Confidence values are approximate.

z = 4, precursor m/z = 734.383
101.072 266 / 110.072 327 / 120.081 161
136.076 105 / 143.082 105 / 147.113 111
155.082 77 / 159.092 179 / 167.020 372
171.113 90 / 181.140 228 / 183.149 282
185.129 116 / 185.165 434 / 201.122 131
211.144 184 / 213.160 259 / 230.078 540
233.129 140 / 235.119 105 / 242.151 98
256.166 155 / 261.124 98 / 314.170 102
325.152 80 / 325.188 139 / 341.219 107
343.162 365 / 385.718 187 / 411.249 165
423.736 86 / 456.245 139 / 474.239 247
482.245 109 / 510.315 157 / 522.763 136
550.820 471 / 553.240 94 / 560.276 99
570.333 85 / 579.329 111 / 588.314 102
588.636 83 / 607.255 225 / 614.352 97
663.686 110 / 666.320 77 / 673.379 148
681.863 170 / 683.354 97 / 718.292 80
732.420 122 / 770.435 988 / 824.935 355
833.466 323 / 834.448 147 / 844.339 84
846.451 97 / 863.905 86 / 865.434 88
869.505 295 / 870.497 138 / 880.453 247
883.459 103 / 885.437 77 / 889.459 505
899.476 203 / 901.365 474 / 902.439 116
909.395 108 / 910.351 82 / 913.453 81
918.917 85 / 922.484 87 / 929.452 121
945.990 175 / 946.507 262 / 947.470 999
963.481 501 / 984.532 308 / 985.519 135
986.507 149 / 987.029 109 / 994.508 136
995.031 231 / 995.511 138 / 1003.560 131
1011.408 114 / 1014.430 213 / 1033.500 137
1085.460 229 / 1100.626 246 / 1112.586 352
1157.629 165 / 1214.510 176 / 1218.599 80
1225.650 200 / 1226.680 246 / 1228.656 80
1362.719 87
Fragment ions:
181.140	y1
411.249	y3
510.315	y4
673.379	y5
770.435	y6
385.718	y6 2+
869.505	y7
984.532	y8
1112.586	y9
1225.650	y10
1362.719	y11
681.863	y11 2+
824.935	y14 2+
889.459	y15 2+
945.990	y16 2+
994.508	y17 2+
865.434	y24 3+
213.160	b2
341.219	b3
947.470	b10
474.239	b10 2+
522.763	b11 2+
1157.629	b12
1033.500	b20 2+
880.453	y15-H2O 2+
985.519	y17-H2O 2+
614.352	b6-H2O
929.452	b10-H2O
185.165	a2
183.149	internal-PL-CO
211.144	internal-PL
233.129	internal-PY-CO
235.119	internal-PH
242.151	internal-IQ
261.124	internal-PY
325.188	internal-NPL
343.162	internal-QDV
456.245	internal-LQDV
101.072	imm Q
110.072	imm H
136.076	imm Y
Best candidate: VIQPHGGGSNPLEGTQHLQDVPYVMVR[Label:13C(6)] (prob. 0.99)
PTMs: a heavy SILAC label on R27
Chemical formula: C122[13C]6H202N38O39S
Calculated monoisotopic mass: 2933.4913 Da
Cleavages seen: 16 of 26
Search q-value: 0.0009
Source protein: Desmoglein-2 (DSG2, Q14126)
Location: 991-1017
Protein's organism: Homo sapiens
Order not fixed by the main ion series: V1-I2, P4-N10, G14-Q16, M25-V26

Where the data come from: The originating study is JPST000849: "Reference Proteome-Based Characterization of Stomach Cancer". Organism(s): Homo sapiens. Sample conditions: strain: SNU-1; material: cells; health: stomach cancer; fraction: fraction 7. Digestion: trypsin. Mass spectrometer: Q Exactive. Fragmentation method: HCD.